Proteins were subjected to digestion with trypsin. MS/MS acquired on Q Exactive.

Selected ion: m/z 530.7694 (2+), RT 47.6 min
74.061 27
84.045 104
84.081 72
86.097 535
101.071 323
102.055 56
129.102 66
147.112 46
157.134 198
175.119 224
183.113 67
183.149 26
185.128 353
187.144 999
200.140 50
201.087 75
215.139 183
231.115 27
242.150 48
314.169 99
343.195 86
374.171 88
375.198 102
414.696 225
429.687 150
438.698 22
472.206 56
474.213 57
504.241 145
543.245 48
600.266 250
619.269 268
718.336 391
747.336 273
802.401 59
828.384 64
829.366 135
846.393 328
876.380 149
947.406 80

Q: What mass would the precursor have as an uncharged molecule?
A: Neutral mass = 2 × (m/z − 1.00728) = 1059.524 Da.

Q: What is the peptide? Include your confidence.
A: TLQVDEAER
Conf.: 0.99

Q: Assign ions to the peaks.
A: 187.144 (a2+), 86.097 (L/I immonium), 718.336 (y6+), 846.393 (y7+), 101.071 (Q immonium), 619.269 (y5+), 414.696 (y7-H2O++), 175.119 (y1+), 215.139 (b2+), 504.241 (y4+), 829.366 (y7-NH3+), 84.045 (E-H2O immonium), 375.198 (y3+), 343.195 (b3+), 201.087 (internal EA), 828.384 (y7-H2O+), 102.055 (E immonium), 242.150 (internal LQ), 74.061 (a1+)
Probable second peptide in the scan: LAEFGAC[Carbamidomethyl]HR, charge 2, m/z 530.75; its peaks: 185.128 (b2+), 314.169 (b3+), 472.206 (y3+), 543.245 (y4+), 600.266 (y5+), 747.336 (y6+), 876.380 (y7+)